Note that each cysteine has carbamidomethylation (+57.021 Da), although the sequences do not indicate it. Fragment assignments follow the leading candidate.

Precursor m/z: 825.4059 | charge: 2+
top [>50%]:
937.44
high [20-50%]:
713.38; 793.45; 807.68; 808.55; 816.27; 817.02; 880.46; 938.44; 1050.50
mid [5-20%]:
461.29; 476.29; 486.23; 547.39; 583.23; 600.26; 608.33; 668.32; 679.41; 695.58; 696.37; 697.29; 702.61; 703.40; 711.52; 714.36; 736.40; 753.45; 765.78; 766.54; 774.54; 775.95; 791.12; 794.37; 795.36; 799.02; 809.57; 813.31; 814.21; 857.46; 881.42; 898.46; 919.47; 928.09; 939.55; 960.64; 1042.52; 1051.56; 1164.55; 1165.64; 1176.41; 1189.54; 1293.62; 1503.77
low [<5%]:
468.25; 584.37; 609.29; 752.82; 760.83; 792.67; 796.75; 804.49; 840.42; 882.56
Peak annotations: 461.29 -> y5 | 608.33 -> y6 | 736.40 -> y7 | 793.45 -> y8 | 880.46 -> y9 | 937.44 -> y10 | 1050.50 -> y11 | 1164.55 -> y12 | 1293.62 -> y13 | 711.52 -> y14^2 | 486.23 -> b4 | 600.26 -> b5 | 713.38 -> b6 | 857.46 -> b8 | 1042.52 -> b10 | 1189.54 -> b11 | 1503.77 -> b15 | 919.47 -> y10-18 | 468.25 -> b4-18 | 583.23 -> b5-17 | 696.37 -> b6-17 | 753.45 -> b7-17 | 840.42 -> b8-17 | 816.27 -> p-18^2 | 584.37 -> b5-17 M+1 | 609.29 -> y6 M+1 | 697.29 -> b6-17 M+1 | 714.36 -> b6 M+1 | 794.37 -> y8 M+1 | 881.42 -> y9 M+1 | 938.44 -> y10 M+1 | 1051.56 -> y11 M+1 | 1165.64 -> y12 M+1
Peptide matches:
1. LDQENLGSGQFGSVAK, secure, 99%
Monoisotopic mass: 1648.8057 Da; Error: -5.1 ppm; Share of listed intensity explained: 64%; Backbone bonds with an ion: 11 of 15; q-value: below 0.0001; Observed mass: 1648.797 Da; Residues whose order the peaks leave open: L1-D2, G12-A15

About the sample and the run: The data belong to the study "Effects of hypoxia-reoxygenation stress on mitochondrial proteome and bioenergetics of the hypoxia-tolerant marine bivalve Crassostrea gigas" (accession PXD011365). Source organism: Magallana gigas. Sample details: material: gill mitochondria; extract: phosphoprotein-enriched mitochondrial proteins. For digestion, trypsin was used. Expect fragment mass errors of up to 0.5 m/z.